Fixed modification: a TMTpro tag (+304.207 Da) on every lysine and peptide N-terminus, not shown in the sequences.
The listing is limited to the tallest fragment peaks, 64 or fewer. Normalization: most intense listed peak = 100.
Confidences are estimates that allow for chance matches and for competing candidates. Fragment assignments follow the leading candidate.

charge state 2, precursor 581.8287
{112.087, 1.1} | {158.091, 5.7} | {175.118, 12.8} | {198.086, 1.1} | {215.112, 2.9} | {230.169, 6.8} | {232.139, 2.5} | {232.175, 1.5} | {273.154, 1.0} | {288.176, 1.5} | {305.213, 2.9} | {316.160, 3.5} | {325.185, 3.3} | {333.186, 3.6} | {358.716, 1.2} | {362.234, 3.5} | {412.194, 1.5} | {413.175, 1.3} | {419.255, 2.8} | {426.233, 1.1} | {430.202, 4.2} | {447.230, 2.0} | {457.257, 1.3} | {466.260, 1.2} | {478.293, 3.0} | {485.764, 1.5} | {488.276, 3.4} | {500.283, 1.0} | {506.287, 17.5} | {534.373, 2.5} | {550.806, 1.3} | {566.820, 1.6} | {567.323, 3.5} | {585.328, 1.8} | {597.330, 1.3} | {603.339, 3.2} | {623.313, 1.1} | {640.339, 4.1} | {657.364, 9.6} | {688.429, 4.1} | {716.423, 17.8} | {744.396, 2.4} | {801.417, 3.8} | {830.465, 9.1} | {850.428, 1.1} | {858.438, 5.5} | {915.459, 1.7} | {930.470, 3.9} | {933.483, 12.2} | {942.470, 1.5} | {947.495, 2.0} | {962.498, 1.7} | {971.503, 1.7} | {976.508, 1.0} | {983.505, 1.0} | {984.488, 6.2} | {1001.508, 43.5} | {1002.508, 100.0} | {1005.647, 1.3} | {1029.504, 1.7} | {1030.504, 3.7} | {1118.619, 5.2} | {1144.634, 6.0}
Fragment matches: y1 175.12; y2 232.14; y3 333.19; y4 447.23; y6 657.36; y7 744.40; y8 801.42; b1 362.23; b2 419.26; b3 506.29; b4 603.34; b5 716.42; b6 830.47; y1-NH3 158.09; y2-NH3 215.11; y3-NH3 316.16; y4-NH3 430.20; y6-NH3 640.34; b3-H2O 488.28; b4-H2O 585.33; b8-NH3 971.50; a3 478.29; a5 688.43; internal-PLN 325.19; internal-PLNT 426.23; Imm-R-NH3 112.09; cleaved tag 305.21
Match: GGSPLNTGR [0.99]
Modified residues: only the fixed ones; Elemental formula: C42[13C]7H84N14[15N]2O16; Share of listed intensity explained: 37%; Bond coverage: 8 of 8; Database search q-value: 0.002; Protein: Collagen alpha-3(VI) chain (Col6a3, E9PWQ3); Residues: 1507-1515; Measured neutral mass: 1161.643 Da; Stretches of unproven order: none

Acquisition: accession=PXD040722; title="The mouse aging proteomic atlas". Source organism: Mus musculus. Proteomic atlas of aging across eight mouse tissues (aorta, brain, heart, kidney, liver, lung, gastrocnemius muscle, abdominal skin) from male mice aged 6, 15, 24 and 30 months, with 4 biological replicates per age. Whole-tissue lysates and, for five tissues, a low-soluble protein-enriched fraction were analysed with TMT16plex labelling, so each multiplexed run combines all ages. Proteins were cut into peptides with trypsin. Recorded on Orbitrap Fusion Lumos.